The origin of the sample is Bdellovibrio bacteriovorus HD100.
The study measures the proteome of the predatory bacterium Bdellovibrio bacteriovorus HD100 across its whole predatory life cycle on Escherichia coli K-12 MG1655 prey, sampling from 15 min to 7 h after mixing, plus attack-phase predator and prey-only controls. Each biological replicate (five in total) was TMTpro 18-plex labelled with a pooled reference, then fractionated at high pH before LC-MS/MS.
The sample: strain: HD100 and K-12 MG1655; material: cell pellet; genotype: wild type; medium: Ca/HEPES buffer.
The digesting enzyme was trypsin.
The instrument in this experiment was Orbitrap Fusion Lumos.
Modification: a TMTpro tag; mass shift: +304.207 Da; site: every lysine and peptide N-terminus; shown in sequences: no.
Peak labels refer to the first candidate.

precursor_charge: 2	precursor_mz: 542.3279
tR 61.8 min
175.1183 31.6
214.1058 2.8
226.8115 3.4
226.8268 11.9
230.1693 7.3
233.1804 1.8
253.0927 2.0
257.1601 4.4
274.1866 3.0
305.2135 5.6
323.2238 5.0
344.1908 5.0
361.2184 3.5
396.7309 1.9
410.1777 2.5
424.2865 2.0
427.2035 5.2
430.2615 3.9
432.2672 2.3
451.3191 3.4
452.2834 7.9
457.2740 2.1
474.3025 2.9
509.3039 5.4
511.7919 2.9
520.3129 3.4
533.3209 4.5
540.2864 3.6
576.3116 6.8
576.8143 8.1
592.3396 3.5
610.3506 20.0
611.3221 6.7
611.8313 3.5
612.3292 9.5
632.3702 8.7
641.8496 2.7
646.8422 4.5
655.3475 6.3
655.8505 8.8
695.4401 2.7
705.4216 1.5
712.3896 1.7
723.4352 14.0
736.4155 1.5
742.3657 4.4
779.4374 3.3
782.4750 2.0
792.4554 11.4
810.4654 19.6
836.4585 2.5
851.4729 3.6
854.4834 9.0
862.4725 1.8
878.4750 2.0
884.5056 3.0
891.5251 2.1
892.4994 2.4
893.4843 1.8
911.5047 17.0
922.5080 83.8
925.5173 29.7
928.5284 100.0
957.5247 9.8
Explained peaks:
175.1183 y(1)
610.3506 b(3)
810.4654 b(5)
723.4352 b(4)
792.4554 b(5)-H2O
632.3702 y(6)
452.2834 b(1)
305.2135 cleaved tag
509.3039 b(2)
344.1908 y(3)-NH3
533.3209 parent-H2O(2+)
257.1601 y(2)-NH3
592.3396 b(3)-H2O
361.2184 y(3)
274.1866 y(2)
474.3025 y(4)
695.4401 a(4)
457.2740 y(4)-NH3
891.5251 b(6)-H2O
424.2865 a(1)
782.4750 a(5)
705.4216 b(4)-H2O
Match: FGTLSVR (prob. 99%)
Mods: only the fixed ones
Error: +0.3 ppm
Explained intensity: 29%
From protein: Deoxyribodipyrimidine photolyase-class I (phr, Q6ML17)
Taxon: Bdellovibrio bacteriovorus
Precursor neutral mass: 1082.641 Da
Residues the ladder does not order: none